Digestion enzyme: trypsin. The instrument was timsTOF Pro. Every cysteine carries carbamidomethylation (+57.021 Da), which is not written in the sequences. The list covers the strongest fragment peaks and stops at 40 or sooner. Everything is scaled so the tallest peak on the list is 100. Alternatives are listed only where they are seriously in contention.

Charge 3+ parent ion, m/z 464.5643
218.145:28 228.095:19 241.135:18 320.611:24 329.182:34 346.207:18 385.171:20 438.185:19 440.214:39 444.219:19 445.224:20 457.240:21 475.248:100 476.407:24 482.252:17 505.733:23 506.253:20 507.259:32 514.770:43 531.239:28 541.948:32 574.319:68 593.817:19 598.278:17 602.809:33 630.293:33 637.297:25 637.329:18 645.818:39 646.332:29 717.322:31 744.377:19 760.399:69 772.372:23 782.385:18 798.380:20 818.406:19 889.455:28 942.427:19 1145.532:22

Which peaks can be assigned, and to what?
[(346.21, "y3"), (475.25, "y4"), (574.32, "y5"), (760.40, "y6"), (445.22, "y7++"), (645.82, "y11++"), (329.18, "y3-NH3"), (457.24, "y4-H2O"), (637.30, "y11-NH3++"), (228.10, "b3-H2O")]

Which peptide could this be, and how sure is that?
TSGEKEWVEQAK
Confidence: confident, 99%

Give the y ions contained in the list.
y3, y4, y5, y6, y7 and y11.

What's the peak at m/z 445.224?
Peak m/z 445.224 -> y7++: the last 7 residues (EWVEQAK), charge 2+.

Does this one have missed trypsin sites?
1, located after K5.

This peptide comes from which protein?
Calcineurin-like phosphoesterase (SAMN05444388_102505, A0A1M5JGP1), residues 700 to 711.